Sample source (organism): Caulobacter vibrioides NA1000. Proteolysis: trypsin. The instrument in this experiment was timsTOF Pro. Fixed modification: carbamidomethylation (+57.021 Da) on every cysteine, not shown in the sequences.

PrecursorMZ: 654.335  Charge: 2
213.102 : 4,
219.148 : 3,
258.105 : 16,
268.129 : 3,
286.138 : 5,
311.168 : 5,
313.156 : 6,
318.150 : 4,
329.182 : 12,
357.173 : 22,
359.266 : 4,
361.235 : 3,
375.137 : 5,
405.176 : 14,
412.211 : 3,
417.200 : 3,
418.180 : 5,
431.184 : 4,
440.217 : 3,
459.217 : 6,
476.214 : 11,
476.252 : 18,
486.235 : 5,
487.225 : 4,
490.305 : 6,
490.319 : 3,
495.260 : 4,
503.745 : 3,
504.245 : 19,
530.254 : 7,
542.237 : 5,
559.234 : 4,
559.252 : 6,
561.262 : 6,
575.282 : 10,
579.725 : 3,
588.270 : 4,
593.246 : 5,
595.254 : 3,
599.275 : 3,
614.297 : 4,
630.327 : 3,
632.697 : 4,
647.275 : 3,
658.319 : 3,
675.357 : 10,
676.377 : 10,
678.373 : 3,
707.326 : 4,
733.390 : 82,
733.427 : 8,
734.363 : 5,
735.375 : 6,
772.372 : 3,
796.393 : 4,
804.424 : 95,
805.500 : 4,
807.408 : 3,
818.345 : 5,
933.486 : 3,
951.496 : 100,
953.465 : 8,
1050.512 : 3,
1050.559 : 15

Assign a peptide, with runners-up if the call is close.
{"ADAVFAGADMIVK": 0.99}

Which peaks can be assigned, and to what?
258.105 b3, 286.138 int. DAV, 329.182 a4, 357.173 b4, 359.266 y3, 476.252 y9 2+, 486.235 b5-H2O, 490.305 y4, 504.245 b5, 575.282 b6, 614.297 b7-H2O, 676.377 y6, 733.390 y7, 804.424 y8, 933.486 y9-H2O, 951.496 y9, 1050.559 y10

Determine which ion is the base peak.
That peak, m/z 951.496, is y9: the last 9 residues (FAGADMIVK), charge 1+.